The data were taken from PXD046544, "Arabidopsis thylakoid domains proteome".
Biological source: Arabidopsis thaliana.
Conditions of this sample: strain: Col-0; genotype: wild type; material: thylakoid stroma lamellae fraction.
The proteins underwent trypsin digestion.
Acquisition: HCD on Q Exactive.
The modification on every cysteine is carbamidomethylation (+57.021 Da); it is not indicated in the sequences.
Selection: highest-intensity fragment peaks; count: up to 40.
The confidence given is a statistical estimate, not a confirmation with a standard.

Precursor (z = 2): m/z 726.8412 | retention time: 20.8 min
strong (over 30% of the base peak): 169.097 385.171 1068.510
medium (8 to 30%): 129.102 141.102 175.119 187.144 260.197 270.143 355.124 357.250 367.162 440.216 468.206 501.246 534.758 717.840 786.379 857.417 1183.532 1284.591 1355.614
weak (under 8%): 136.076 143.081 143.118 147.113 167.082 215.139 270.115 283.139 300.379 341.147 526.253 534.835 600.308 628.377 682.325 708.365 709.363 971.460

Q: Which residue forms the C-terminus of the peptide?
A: Residue: arginine (R).

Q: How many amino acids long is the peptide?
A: Residue count: 13.

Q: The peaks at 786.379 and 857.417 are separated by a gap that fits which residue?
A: Measured gap 71.038 versus residue mass 71.037: a match to alanine (A).

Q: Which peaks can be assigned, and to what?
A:
- 175.119: y1 +R
- 501.246: y3 +YY
- 600.308: y4 +V
- 786.379: y6 +GE
- 857.417: y7 +A
- 971.460: y8 +N
- 1068.510: y9 +P
- 534.758: y9(2+)
- 1183.532: y10 +D
- 1284.591: y11 +T
- 1355.614: y12 +A
- 169.097: b2 +PA
- 270.143: b3 +T
- 385.171: b4 +D
- 526.253: y9-NH3(2+)
- 367.162: b4-H2O
- 141.102: a2
- 717.840: parent-H2O(2+)
- 283.139: internal PNA
- 136.076: immonium Y

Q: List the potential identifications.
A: PATDPNAGEVYYR
Probability correct: 99%